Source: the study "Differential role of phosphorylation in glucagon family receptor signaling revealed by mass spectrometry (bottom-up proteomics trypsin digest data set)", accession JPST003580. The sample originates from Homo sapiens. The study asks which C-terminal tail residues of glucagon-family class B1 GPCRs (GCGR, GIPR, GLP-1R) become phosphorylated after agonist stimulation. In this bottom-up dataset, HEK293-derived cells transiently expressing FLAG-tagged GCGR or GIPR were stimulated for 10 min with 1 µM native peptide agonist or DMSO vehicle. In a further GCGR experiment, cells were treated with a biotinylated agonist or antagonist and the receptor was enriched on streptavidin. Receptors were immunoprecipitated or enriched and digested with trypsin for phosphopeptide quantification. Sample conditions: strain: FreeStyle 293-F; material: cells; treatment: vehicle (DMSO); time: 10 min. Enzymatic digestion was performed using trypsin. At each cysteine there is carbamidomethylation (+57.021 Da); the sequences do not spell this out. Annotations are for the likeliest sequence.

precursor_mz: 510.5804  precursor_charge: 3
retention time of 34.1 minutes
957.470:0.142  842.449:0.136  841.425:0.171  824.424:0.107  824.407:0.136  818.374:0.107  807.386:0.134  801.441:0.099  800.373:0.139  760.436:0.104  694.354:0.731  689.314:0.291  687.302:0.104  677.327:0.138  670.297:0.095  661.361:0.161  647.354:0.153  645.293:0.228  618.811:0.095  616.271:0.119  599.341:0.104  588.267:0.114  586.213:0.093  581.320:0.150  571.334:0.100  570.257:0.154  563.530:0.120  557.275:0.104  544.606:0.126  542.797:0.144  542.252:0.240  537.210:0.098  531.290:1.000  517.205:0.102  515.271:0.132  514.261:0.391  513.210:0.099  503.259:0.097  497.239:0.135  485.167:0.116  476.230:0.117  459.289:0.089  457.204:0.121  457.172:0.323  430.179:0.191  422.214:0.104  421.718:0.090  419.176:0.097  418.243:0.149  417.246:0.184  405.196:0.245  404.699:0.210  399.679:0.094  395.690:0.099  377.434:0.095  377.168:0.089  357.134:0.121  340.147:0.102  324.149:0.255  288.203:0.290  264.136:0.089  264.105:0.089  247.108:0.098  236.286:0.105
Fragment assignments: none
Sequence: no peptide assigned
Precursor neutral mass: 1528.719 Da